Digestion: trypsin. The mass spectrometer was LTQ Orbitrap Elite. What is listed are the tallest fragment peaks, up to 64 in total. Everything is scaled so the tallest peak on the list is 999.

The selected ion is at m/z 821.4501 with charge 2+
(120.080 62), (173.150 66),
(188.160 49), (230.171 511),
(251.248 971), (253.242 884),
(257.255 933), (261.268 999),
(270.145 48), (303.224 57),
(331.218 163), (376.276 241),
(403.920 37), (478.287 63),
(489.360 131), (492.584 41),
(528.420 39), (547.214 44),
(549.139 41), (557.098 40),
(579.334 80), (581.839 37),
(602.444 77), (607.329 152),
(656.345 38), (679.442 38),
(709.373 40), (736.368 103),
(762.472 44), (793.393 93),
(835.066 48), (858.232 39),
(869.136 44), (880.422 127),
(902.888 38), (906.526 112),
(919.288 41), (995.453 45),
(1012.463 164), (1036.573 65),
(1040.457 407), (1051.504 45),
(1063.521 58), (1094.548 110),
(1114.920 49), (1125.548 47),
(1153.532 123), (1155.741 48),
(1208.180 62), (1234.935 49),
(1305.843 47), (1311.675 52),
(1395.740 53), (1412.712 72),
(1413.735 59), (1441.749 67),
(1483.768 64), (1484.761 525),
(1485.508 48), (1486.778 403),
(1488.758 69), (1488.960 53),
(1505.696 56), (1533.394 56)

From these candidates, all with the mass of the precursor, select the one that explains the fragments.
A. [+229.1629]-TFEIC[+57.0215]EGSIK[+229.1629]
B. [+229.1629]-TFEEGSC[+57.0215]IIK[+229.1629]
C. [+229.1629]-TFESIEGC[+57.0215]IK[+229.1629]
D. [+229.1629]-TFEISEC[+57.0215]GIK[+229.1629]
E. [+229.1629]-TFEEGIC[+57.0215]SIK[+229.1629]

B: [+229.1629]-TFEEGSC[+57.0215]IIK[+229.1629].

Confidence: almost certain, 99%
Marked peaks:
376.28  y1 +K[+229.1629]
489.36  y2 +I
602.44  y3 +I
762.47  y4 +C[+57.0215]
906.53  y6 +GS
1311.68  y9 +FEE
656.35  y9²⁺
331.22  b1 +[+229.1629]-T
478.29  b2 +F
607.33  b3 +E
736.37  b4 +E
793.39  b5 +G
880.42  b6 +S
1040.46  b7 +C[+57.0215]
1153.53  b8 +I
303.22  a1
579.33  a3
1012.46  a7
1125.55  a8
120.08  imm. F
230.17  cleaved tag